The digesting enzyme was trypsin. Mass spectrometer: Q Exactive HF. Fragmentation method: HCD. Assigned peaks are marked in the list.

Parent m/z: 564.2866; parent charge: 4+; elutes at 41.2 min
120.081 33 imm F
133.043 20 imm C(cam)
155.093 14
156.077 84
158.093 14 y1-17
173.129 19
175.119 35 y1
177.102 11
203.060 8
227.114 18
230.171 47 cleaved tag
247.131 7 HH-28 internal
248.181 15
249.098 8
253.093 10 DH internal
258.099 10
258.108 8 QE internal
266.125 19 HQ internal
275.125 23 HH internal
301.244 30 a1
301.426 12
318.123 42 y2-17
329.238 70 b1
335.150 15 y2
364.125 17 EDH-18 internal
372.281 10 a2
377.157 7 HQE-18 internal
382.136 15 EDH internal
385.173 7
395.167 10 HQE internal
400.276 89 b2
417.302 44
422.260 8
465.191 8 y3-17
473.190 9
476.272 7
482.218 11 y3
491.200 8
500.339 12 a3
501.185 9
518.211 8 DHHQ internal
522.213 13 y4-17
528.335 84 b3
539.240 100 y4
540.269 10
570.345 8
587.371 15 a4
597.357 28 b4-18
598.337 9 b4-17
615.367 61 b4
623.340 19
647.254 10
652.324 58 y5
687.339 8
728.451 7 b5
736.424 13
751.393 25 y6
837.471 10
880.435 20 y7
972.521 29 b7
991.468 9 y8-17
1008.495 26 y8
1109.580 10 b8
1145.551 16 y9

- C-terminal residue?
  Arginine, R.

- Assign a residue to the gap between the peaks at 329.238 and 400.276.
  A gap of 71.038 fits alanine (A), residue mass 71.037.

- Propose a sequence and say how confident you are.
  * [TMT6plex]-VAQSIEDHHQEVIGFC[Carbamidomethyl]R: near certain, 99%

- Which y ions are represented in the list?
  y1, y2, y3, y4, y5, y6, y7, y8 and y9.

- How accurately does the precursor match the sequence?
  From the calculated m/z, 564.2864, an error of +0.4 ppm follows.

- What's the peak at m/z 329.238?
  The peak at m/z 329.238 is b1: the first residue (V), charge 1+.

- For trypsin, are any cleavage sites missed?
  Zero.